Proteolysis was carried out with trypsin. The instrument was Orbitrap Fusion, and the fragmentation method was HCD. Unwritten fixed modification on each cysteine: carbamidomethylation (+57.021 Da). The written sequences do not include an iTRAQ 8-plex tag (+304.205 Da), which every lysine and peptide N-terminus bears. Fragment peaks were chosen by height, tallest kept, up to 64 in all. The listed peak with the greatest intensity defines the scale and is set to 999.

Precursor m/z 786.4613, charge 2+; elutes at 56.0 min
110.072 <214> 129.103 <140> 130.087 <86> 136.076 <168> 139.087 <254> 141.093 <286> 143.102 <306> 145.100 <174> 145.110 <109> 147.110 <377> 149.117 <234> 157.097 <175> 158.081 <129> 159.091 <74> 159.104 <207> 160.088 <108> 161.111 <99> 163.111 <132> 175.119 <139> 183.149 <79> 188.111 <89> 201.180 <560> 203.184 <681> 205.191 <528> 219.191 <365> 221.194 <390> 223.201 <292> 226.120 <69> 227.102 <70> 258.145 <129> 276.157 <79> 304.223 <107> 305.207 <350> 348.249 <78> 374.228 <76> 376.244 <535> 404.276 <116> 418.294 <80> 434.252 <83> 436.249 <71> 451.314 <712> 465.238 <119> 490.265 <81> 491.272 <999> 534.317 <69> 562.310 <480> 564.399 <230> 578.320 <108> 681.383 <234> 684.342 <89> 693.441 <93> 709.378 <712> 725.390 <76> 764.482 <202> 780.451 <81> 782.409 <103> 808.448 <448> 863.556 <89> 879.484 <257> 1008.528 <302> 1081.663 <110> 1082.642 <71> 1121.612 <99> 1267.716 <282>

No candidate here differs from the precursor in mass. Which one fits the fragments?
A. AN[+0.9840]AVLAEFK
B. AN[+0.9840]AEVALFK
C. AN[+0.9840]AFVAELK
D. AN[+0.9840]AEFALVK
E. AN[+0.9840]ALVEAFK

C = AN[+0.9840]AFVAELK. The number of matched b and y ions is 6 for A, 6 for B, 14 for C, 6 for D and 6 for E.

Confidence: very strong
Fragment matches: 348.249 a1 | 374.228 y4-NH3^2+ | 376.244 b1 | 451.314 y1 | 491.272 b2 | 534.317 a3 | 562.310 b3 | 564.399 y2 | 681.383 a4 | 693.441 y3 | 709.378 b4 | 764.482 y4 | 780.451 a5 | 808.448 b5 | 863.556 y5 | 879.484 b6 | 1008.528 b7 | 1081.663 y7 | 1121.612 b8